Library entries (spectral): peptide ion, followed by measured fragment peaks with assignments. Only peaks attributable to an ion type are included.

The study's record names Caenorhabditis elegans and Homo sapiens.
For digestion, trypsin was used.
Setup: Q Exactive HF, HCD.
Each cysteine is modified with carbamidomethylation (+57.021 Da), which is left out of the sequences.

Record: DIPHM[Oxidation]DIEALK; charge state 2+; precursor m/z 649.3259
mz=102.055, abundance=7.5, id=imm. E
mz=110.071, abundance=27.7, id=imm. H
mz=129.102, abundance=60.3, id=y1-H2O+
mz=130.086, abundance=46.2, id=y1-NH3+
mz=147.112, abundance=77.5, id=y1+
mz=201.087, abundance=7.3, id=internal-EA
mz=201.123, abundance=100.0, id=a2+
mz=207.125, abundance=21.7, id=internal-PH-CO
mz=229.117, abundance=12.7, id=b2+
mz=235.118, abundance=78.7, id=internal-PH
mz=260.196, abundance=21.4, id=y2+
mz=314.173, abundance=5.2, id=internal-IEA
mz=331.234, abundance=17.5, id=y3+
mz=454.746, abundance=9.3, id=y8-CH4SO++
mz=486.744, abundance=12.3, id=y8++
mz=497.182, abundance=9.7, id=internal-PHM[Oxidation]D
mz=503.270, abundance=15.1, id=y9-CH4SO++
mz=535.270, abundance=20.1, id=y9++
mz=573.361, abundance=8.2, id=y5+
mz=610.263, abundance=5.9, id=b5+
mz=739.309, abundance=11.7, id=internal-PHM[Oxidation]DIE
mz=771.425, abundance=33.3, id=y7-CH4SO+
mz=835.421, abundance=22.4, id=y7+
mz=908.482, abundance=12.5, id=y8-CH4SO+
mz=972.484, abundance=9.4, id=y8+
mz=1005.537, abundance=16.4, id=y9-CH4SO+
mz=1069.533, abundance=10.7, id=y9+
Confidence: 0.99

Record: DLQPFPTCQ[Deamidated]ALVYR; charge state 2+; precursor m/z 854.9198
mz=120.081, abundance=29.3, id=imm. F
mz=136.075, abundance=16.2, id=imm. Y
mz=171.112, abundance=6.6, id=internal-PT-CO
mz=175.118, abundance=23.9, id=y1+
mz=181.096, abundance=4.7, id=internal-PT-H2O
mz=199.106, abundance=10.4, id=internal-PT
mz=201.123, abundance=98.7, id=a2+
mz=217.134, abundance=48.8, id=internal-PF-CO
mz=229.117, abundance=38.9, id=b2+
mz=242.150, abundance=9.2, id=internal-LQ
mz=245.128, abundance=16.5, id=internal-PF
mz=338.183, abundance=9.2, id=y2+
mz=357.176, abundance=14.0, id=b3+
mz=437.251, abundance=7.3, id=y3+
mz=554.776, abundance=9.1, id=y9++
mz=621.360, abundance=8.2, id=y5+
mz=731.864, abundance=6.9, id=y12-H2O++
mz=910.454, abundance=15.5, id=y7+
mz=1011.495, abundance=16.9, id=y8+
mz=1108.544, abundance=84.3, id=y9+
mz=1255.595, abundance=6.4, id=y10+
mz=1352.663, abundance=100.0, id=y11+
Confidence: 0.98

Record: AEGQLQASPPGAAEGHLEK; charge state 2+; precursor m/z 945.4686
mz=147.112, abundance=9.0, id=y1+
mz=201.086, abundance=20.9, id=b2+
mz=258.108, abundance=14.4, id=b3+
mz=353.179, abundance=11.0, id=internal-ASPP
mz=386.164, abundance=18.7, id=b4+
mz=481.239, abundance=6.8, id=b5-H2O+
mz=499.249, abundance=6.9, id=b5+
mz=526.297, abundance=17.5, id=y4+
mz=583.312, abundance=14.0, id=y5+
mz=610.283, abundance=6.9, id=b6-NH3+
mz=767.363, abundance=7.1, id=b8-H2O+
mz=783.395, abundance=8.4, id=y7+
mz=882.426, abundance=16.6, id=b9+
mz=911.451, abundance=11.8, id=y9+
mz=1008.512, abundance=20.4, id=y10+
mz=1105.560, abundance=100.0, id=y11+
mz=1263.639, abundance=22.7, id=y13+
mz=1374.667, abundance=14.7, id=y14-NH3+
Confidence: 0.99

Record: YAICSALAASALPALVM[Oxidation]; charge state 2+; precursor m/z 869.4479
mz=133.042, abundance=4.3, id=imm. C(cam)
mz=136.075, abundance=6.8, id=imm. Y
mz=141.101, abundance=12.5, id=internal-PA-CO
mz=166.053, abundance=100.0, id=y1+
mz=169.097, abundance=52.5, id=internal-PA
mz=185.126, abundance=3.9, id=internal-AI
mz=185.164, abundance=6.2, id=internal-LV-CO
mz=201.122, abundance=11.8, id=y2-CH4SO+
mz=213.157, abundance=4.1, id=internal-LV
mz=235.106, abundance=12.6, id=b2+
mz=265.121, abundance=71.9, id=y2+
mz=282.181, abundance=61.0, id=internal-ALP
mz=319.106, abundance=7.6, id=internal-CSA
mz=348.189, abundance=4.5, id=b3+
mz=378.203, abundance=12.4, id=y3+
mz=381.248, abundance=28.9, id=internal-PALV
mz=432.189, abundance=6.0, id=internal-AICS
mz=482.296, abundance=7.8, id=y5-CH4SO+
mz=508.226, abundance=4.0, id=b4+
mz=546.294, abundance=69.6, id=y5+
mz=659.375, abundance=8.7, id=y6+
mz=666.290, abundance=11.3, id=b6+
mz=779.375, abundance=6.3, id=b7+
mz=850.409, abundance=8.0, id=b8+
mz=921.446, abundance=10.3, id=b9+
mz=990.473, abundance=11.2, id=b10-H2O+
mz=1008.474, abundance=5.5, id=b10+
mz=1061.508, abundance=11.1, id=b11-H2O+
mz=1079.526, abundance=5.9, id=b11+
Confidence: 0.99